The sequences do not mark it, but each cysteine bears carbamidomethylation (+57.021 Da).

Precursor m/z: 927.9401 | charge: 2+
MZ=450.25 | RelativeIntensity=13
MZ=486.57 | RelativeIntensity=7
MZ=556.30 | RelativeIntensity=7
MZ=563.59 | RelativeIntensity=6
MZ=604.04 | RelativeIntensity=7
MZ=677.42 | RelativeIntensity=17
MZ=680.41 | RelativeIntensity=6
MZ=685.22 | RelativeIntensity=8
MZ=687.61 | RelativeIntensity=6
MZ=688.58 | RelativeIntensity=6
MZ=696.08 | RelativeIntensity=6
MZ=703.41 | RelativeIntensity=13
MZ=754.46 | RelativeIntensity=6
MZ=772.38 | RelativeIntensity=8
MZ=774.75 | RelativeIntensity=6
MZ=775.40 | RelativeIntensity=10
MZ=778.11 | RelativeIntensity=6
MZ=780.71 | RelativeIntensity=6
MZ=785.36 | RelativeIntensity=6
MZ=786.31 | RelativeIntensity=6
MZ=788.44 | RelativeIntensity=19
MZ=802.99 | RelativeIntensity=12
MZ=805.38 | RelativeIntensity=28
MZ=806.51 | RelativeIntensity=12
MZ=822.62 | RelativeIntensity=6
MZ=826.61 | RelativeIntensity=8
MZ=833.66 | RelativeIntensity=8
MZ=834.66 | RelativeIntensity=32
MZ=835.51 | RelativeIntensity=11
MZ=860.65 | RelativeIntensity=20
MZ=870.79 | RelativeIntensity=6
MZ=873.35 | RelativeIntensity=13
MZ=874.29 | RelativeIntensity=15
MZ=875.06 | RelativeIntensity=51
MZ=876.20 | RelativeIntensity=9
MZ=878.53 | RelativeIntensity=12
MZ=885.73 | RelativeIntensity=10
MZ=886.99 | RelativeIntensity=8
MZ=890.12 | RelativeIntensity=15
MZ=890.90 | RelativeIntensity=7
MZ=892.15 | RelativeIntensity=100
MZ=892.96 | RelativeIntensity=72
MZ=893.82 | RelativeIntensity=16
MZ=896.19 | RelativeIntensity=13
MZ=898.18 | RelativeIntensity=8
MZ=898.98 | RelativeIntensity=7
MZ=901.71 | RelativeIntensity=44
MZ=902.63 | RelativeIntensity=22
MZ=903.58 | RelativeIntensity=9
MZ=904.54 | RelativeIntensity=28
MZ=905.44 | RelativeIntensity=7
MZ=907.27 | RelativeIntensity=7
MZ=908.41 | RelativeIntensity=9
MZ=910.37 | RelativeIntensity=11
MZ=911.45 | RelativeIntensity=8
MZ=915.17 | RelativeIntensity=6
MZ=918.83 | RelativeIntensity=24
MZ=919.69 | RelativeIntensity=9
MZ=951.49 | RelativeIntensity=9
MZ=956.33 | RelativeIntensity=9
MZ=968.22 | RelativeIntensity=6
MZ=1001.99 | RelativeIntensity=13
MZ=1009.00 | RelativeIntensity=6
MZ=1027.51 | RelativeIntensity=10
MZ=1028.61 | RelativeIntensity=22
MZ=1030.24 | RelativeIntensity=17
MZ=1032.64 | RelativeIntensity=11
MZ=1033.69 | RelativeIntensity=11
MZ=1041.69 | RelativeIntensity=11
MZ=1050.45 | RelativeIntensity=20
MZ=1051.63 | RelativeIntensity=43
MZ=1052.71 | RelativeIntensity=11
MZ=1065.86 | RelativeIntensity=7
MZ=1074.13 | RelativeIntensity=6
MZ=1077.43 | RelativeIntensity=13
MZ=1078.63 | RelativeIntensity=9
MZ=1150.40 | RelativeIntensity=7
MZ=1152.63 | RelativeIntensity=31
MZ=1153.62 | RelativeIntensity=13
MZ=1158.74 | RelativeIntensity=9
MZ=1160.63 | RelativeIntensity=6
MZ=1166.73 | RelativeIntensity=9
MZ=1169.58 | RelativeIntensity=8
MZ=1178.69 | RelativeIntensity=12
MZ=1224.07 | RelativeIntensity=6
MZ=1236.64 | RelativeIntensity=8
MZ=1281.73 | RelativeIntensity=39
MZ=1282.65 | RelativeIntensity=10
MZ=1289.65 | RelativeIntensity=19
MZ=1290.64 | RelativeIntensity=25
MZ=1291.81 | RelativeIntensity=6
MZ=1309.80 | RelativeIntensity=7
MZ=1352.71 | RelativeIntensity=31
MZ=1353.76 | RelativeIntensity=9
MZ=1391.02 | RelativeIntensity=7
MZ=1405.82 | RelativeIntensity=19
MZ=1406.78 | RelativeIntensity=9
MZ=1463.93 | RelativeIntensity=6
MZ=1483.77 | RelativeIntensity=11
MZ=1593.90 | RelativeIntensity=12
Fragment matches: y4+ (450.25), y6+ +NL (677.42), y7+ +Q (805.38), y8+ +V (904.54), y9+ +F (1051.63), y10+ +T (1152.63), y11+ +E (1281.73), y12+ +A (1352.71), y13+ +M (1483.77), y16++ +GSQ (878.53), b7+ (703.41), b9+ +TF (951.49), b10+ +V (1050.45), b11+ +Q (1178.69), b13+ +NL (1405.82), b15+ +GM (1593.90), y7-NH3+ (788.44), b6-H2O+ (556.30), b10-H2O+ (1032.64), b11-H2O+ (1160.63), y7+ 13C (806.51), y8+ 13C (905.44), y9+ 13C (1052.71), y10+ 13C (1153.62), y11+ 13C (1282.65), y12+ 13C (1353.76), b13+ 13C (1406.78)
Match: VGSQMAETFVQNLGMDK - confident, 99%
Modified residues: none
Precursor mass error: +0.3 ppm
Share of listed intensity explained: 32%
Backbone bonds with an ion: 11 of 16
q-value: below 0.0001
Residues the ladder does not order: G2-Q4, N12-L13, G14-M15, D16-K17

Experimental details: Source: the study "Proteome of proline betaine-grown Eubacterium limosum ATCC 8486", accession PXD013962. Sample species: Eubacterium limosum. The study asks which enzymes let the human gut acetogen Eubacterium limosum demethylate proline betaine to N-methyl proline. Cells grown on defined medium with proline betaine were profiled by proteomics, and the proteomes were compared with lactate-grown cells to find the proline betaine:tetrahydrofolate methyltransferase system. Experimental condition: strain: ATCC 8486; material: cells; medium: defined medium with 50 mM proline betaine; treatment: growth substrate proline betaine. The protease here was trypsin. Instrument | Orbitrap Fusion. The fragment scans are low resolution (about ±0.5 m/z).